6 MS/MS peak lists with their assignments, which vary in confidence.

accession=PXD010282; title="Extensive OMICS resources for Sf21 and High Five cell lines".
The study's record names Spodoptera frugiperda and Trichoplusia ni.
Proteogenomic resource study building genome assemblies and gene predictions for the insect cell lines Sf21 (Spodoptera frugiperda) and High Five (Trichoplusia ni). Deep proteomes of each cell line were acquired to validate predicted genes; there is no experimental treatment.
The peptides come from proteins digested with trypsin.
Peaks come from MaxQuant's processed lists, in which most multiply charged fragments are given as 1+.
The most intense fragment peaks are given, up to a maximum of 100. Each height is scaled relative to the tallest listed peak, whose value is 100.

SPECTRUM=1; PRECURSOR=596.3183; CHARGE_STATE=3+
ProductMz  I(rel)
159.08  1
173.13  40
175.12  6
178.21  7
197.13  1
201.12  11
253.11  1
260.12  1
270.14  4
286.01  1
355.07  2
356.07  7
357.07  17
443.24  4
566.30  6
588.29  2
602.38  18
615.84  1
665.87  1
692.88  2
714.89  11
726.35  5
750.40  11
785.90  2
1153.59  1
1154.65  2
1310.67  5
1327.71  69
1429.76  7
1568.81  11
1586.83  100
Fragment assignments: none
Candidates, best first: no confident match

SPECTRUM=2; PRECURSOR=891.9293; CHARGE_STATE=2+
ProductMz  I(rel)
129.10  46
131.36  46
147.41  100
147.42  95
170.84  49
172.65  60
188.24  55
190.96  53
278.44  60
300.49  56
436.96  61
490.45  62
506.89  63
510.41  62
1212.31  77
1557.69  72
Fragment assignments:
y1-H2O: 129.10
y14: 1557.69
Candidates, best first: {"KPFNQDM(ox)TAAC(cam)VVASK": "60%", "another sequence or form": "40%"}

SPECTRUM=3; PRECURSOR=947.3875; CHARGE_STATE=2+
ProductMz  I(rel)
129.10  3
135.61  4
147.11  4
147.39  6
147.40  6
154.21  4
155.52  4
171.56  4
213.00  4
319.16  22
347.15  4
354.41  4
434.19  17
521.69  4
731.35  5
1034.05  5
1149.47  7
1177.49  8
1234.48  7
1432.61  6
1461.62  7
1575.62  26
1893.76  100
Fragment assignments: none
Candidates, best first: unknown

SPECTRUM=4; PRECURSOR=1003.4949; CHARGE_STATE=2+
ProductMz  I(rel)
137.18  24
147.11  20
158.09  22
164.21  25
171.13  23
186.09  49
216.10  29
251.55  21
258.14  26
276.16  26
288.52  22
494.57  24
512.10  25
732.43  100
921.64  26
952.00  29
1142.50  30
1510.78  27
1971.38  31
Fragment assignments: none
Candidates, best first: none found

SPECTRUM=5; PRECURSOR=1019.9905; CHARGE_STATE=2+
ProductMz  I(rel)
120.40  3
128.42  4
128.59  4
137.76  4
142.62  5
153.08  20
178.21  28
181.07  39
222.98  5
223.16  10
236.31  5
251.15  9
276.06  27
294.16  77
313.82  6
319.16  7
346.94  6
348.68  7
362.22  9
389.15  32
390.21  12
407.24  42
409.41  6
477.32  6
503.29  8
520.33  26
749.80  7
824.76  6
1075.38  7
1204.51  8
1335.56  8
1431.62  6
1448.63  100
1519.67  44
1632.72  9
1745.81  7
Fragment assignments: none
Candidates, best first: unknown

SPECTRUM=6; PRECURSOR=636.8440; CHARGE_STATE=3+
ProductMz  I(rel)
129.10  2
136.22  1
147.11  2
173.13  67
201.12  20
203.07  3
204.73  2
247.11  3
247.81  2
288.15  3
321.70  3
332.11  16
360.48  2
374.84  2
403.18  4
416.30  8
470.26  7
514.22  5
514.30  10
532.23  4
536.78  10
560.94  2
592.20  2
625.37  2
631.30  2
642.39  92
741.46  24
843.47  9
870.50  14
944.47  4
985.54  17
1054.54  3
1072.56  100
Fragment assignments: none
Candidates, best first: unassigned